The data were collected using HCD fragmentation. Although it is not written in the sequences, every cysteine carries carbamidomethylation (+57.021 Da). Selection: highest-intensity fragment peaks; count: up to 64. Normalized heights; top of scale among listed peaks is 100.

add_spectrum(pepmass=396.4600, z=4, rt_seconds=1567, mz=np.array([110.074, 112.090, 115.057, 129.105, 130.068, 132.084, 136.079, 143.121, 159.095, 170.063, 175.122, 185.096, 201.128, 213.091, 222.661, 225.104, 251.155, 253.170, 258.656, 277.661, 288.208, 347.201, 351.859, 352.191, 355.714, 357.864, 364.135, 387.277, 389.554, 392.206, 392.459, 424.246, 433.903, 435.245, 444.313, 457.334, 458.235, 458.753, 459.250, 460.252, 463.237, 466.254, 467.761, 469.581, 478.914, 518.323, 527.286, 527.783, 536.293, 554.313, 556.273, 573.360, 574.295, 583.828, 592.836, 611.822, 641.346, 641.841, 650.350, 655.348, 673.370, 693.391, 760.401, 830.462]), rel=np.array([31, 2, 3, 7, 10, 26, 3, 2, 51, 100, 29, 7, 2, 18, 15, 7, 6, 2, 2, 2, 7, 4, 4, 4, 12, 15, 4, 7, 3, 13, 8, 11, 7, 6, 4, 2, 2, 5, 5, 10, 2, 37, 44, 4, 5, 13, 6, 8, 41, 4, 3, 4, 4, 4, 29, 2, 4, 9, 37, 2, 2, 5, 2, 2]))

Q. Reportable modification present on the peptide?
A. None.

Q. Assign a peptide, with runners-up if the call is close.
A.
  WPDLHSHHELKAI - 99%

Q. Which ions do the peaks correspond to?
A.
444.31	y4
222.66	y4²⁺
573.36	y5
355.71	y6²⁺
424.25	y7²⁺
467.76	y8²⁺
536.29	y9²⁺
357.86	y9³⁺
592.84	y10²⁺
650.35	y11²⁺
433.90	y11³⁺
466.25	y12³⁺
693.39	y6-NH3
347.20	y6-NH3²⁺
830.46	y7-NH3
458.75	y8-H2O²⁺
459.25	y8-NH3²⁺
527.29	y9-H2O²⁺
527.78	y9-NH3²⁺
583.83	y10-H2O²⁺
641.35	y11-H2O²⁺
641.84	y11-NH3²⁺
392.21	p-NH3⁴⁺
463.24	internal PDLH
110.07	H immonium
159.10	W immonium
392.46	p-NH3⁴⁺ iso1

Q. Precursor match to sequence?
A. We calculate m/z 396.4586, so the error is +3.6 ppm.